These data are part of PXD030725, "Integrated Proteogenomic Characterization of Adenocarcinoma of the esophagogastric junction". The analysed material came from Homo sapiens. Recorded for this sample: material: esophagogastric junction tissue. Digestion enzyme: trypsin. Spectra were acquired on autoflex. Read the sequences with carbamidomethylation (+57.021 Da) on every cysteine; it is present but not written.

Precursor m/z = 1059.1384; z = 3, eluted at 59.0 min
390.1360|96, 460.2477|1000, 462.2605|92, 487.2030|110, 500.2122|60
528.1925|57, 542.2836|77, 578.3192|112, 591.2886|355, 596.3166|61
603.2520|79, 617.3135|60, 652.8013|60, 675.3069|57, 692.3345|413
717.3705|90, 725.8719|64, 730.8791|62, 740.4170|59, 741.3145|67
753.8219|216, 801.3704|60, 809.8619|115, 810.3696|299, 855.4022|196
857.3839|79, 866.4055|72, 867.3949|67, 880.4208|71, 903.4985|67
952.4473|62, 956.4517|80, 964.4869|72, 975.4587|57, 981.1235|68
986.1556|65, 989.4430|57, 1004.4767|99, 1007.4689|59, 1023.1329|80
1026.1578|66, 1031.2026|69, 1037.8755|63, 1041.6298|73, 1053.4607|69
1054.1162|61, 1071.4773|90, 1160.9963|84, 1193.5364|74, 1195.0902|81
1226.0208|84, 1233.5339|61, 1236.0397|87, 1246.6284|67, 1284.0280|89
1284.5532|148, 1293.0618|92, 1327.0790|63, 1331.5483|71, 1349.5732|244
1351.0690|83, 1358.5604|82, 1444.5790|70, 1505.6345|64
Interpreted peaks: y4 (460.2477) | y5 (591.2886) | y6 (692.3345) | y7 (855.4022) | y8 (956.4517) | y9 (1071.4773) | y12 (1444.5790) | b14 (1505.6345) | b15^2 (809.8619) | b16^2 (866.4055) | b21^2 (1160.9963) | b23^2 (1293.0618) | b24^2 (1358.5604) | y6-17 (675.3069) | y23-18^2 (1331.5483) | b22-18^2 (1233.5339) | b23-18^2 (1284.0280) | b24-18^2 (1349.5732) | parent-17^3 (1053.4607) | int. IDEE (487.2030)
Putative peptide: THAVSVSETDDYAEIIDEEDTYTMPSTR - highly likely, 90%
PTMs: none; Formula: C133H203N33O55S; Theoretical neutral mass: 3174.3823 Da; Precursor mass error: +3.5 ppm; Intensity explained: 49%; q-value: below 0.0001; Measured neutral mass: 3174.393 Da